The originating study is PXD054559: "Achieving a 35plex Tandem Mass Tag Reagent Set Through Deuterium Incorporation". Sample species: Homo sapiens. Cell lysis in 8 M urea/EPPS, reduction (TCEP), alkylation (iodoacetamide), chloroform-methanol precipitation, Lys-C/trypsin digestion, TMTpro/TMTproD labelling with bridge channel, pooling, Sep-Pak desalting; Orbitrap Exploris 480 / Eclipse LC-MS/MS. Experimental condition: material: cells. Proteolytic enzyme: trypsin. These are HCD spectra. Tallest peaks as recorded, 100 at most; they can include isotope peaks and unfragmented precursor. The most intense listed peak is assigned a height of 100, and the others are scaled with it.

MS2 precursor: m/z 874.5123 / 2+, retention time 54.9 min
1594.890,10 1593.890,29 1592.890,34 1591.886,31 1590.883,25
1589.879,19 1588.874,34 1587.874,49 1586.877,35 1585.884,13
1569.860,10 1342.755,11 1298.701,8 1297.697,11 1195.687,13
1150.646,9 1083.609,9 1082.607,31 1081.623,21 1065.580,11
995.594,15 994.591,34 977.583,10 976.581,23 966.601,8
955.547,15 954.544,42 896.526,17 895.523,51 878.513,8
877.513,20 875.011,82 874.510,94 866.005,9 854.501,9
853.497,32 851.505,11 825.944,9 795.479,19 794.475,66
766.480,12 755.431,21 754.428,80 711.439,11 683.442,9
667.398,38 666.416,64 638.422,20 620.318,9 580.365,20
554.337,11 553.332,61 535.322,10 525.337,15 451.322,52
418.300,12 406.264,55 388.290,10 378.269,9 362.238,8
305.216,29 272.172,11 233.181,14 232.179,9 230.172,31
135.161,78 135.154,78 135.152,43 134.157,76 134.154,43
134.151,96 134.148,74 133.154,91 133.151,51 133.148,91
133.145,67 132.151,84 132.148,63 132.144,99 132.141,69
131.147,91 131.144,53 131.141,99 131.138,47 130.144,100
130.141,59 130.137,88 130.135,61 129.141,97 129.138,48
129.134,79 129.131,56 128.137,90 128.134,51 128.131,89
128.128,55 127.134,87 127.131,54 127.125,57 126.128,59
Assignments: 130.144 reporter | 132.144 reporter | 131.141 reporter | 129.141 reporter | 134.151 reporter | 874.510 p(2+) | 133.154 reporter | 131.147 reporter | 133.148 reporter | 128.137 reporter | 128.131 reporter | 130.137 reporter | 127.134 reporter | 132.151 reporter | 875.011 p(2+)+i | 754.428 y4 | 129.134 reporter | 135.161 reporter | 135.154 reporter | 134.157 reporter | 134.148 reporter | 132.141 reporter | 133.145 reporter | 794.475 b4 | 666.416 b3 | 132.148 reporter | 130.135 reporter | 553.332 b2 | 126.128 reporter | 130.141 reporter | 127.125 reporter | 129.131 reporter | 128.128 reporter | 406.264 b1 | 127.131 reporter | 131.144 reporter | 451.322 y1 | 128.134 reporter | 895.523 b5 | 133.151 reporter | 129.138 reporter | 131.138 reporter | 135.152 reporter | 134.154 reporter | 954.544 y6 | 667.398 y3 | 994.591 b6 | 853.497 y5 | 1082.607 y7 | 305.216 tag ion | 976.581 b6-18 | 1081.623 b7 | 755.431 y4+i | 638.422 a3 | 877.513 b5-18 | 580.365 y2 | 795.479 b4+i | 896.526 b5+i | 995.594 b6+i | 955.547 y6+i | 525.337 a2 | 1195.687 y8 | 766.480 a4 | 1297.697 b9 | 1342.755 y9 | 554.337 b2+i | 1065.580 y7-17 | 535.322 b2-18 | 977.583 b6-18+i | 866.005 p-17(2+) | 378.269 a1 | 1083.609 y7+i | 1150.646 b8-18 | 854.501 y5+i | 966.601 a6 | 878.513 b5-18+i | 1298.701 b9+i
Peptide call: [+304.2071]-TFLQTVSSEK[+304.2071]
Estimated probability: 0.99
PTMs: a TMTpro tag on the N-terminus and a TMTpro tag on K10
Chemical formula: C66[13C]14H132N14[15N]4O24
Theoretical neutral mass: 1747.0013 Da
Backbone bonds with an ion: 9 of 9
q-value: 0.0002
Protein: Large ribosomal subunit protein mL53 (MRPL53, Q96EL3)
Protein positions: 32-41
Neutral mass: 1747.010 Da